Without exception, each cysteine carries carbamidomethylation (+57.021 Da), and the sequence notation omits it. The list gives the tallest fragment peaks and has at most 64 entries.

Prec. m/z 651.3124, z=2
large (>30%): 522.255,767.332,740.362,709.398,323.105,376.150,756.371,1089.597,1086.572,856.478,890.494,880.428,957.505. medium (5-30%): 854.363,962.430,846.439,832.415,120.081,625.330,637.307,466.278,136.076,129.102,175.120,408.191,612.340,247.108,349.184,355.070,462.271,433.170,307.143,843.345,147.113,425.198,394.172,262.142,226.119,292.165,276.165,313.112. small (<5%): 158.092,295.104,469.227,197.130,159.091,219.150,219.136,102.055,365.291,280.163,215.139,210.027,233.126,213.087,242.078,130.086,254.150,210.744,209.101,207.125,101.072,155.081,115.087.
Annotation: y1 +K at 147.11, y2 +D at 262.14, y3 +Y at 425.20, y4 +P at 522.26, y6 +PH at 756.37, b2 +(+27.99)-AF at 247.11, b3 +E at 376.15, b4 +G at 433.17, y1-H2O at 129.10, y1-NH3 at 130.09, Imm-E at 102.06, Imm-F at 120.08, Imm-Y at 136.08
Match: (+27.99)-AFEGIPHPYDK - good
Modifications: formylation on the N-terminus; Elemental formula: C61H84N14O18; Calculated mass: 1300.6088 Da; Bonds covered: 8 of 10; Protein match: 60S ribosomal protein L13a (CHLRE_12g532550v5, A0A2K3D4X3); Order taken from the database: A1-F2, P6-H7

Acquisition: The sample originates from Chlamydomonas reinhardtii. Proteolysis: trypsin. Analysis was carried out on Q Exactive HF.